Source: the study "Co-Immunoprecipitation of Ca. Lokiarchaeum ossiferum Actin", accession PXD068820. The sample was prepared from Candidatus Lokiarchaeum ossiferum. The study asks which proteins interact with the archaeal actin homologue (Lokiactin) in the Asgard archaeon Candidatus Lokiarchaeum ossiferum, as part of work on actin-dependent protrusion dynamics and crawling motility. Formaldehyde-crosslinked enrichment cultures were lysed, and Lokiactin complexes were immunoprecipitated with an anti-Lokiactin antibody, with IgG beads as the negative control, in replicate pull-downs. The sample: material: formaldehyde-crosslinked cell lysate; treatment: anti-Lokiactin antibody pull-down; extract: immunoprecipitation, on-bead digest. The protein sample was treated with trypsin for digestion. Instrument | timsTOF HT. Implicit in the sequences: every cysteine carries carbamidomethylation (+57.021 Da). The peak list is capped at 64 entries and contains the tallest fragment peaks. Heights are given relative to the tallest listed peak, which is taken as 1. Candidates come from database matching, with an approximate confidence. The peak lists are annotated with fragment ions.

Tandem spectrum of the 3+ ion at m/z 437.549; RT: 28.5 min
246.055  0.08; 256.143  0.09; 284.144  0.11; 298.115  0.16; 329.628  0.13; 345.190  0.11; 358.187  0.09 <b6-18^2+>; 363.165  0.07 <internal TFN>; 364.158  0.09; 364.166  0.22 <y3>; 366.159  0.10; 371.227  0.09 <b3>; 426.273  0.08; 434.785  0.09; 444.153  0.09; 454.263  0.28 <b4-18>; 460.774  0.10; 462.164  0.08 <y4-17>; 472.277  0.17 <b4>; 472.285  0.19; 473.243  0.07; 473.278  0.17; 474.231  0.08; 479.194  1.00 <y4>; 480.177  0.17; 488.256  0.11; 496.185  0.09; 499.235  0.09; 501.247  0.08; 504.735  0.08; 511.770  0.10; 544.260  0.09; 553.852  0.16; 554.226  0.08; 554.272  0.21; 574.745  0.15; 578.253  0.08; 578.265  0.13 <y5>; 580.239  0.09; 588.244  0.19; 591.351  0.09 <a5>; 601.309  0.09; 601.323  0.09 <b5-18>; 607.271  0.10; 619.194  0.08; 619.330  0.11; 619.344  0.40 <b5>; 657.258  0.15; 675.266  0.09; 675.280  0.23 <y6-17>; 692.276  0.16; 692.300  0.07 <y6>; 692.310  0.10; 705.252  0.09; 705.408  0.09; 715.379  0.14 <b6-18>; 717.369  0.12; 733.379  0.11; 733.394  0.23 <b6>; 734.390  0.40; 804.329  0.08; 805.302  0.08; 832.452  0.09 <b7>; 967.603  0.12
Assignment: KLETFNVDGCK - very strong, 99%
PTMs: only the fixed ones
Formula: C56H91N15O19S
Monoisotopic mass: 1309.6336 Da
Share of listed intensity explained: 39%
Precursor neutral mass: 1309.625 Da
Stretches of unproven order: K1-E3, G9-K11